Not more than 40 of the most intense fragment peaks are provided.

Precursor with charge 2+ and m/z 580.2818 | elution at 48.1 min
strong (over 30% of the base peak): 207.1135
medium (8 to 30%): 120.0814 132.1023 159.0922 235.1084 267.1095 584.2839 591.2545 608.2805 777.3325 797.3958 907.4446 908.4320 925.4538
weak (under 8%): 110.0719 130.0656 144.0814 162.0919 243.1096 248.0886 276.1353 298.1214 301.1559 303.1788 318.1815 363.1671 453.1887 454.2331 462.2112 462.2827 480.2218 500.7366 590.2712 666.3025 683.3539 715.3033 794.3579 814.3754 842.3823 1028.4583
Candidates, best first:
1. SFQNVHEWL, probability 0.99
Calculated mass: 1158.5458 Da
Share of listed intensity explained: 73%
Protein: Ras-related protein Rab-39B (RAB39B, Q96DA2)
Residues: 96-104
Organism: Homo sapiens
Observed mass: 1158.549 Da
Fragment annotation:
132.1023	y1
318.1815	y2
584.2839	y4
683.3539	y5
797.3958	y6
925.4538	y7
235.1084	b2
363.1671	b3
842.3823	b7
1028.4583	b8
907.4446	y7-H2O
908.4320	y7-NH3
207.1135	a2
243.1096	internal-QN
267.1095	internal-HE
276.1353	internal-FQ
453.1887	internal-HEW
480.2218	internal-NVHE
110.0719	imm. H
120.0814	imm. F
159.0922	imm. W

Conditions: Organism of origin: Homo sapiens. Which fragmentation method? HCD.